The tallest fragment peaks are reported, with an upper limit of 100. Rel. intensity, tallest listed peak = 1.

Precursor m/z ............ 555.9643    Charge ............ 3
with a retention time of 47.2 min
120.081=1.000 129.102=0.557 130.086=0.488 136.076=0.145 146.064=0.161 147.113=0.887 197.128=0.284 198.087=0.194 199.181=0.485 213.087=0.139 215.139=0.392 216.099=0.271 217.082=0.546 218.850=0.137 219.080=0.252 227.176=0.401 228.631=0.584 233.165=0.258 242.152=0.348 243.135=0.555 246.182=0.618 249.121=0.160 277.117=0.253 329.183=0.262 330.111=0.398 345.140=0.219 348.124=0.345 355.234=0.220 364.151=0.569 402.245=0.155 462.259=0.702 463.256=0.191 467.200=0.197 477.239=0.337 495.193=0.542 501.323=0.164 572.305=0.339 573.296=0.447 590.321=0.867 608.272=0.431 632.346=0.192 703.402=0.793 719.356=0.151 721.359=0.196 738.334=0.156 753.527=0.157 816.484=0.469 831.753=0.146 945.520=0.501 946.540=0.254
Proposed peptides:
1) MSEFIIELLQSEVK [confident]
Calculated mass: 1664.8695 Da
Explained intensity: 81%
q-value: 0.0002
Observed mass: 1664.871 Da
Peak assignments: y1 = 147.113, y2 = 246.182, y4 = 462.259, y5 = 590.321, y6 = 703.402, y7 = 816.484, y8 = 945.520, b2 = 219.080, b3 = 348.124, b4 = 495.193, b5 = 608.272, b6 = 721.359, y1-H2O = 129.102, y1-NH3 = 130.086, y5-H2O = 572.305, y5-NH3 = 573.296, b3-H2O = 330.111, a4 = 467.200, internal QS-H2O = 198.087, internal II-CO = 199.181, internal IE-CO = 215.139, internal QS = 216.099, internal SE = 217.082, internal II = 227.176, internal LQ = 242.152, internal IE = 243.135, internal EF = 277.117, internal LQS = 329.183, internal QSE = 345.140, internal LLQ = 355.234, internal SEF = 364.151, internal SEFI = 477.239, imm. F = 120.081

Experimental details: Cleaved with trypsin. Spectra were acquired by HCD fragmentation; the instrument was Q Exactive HF.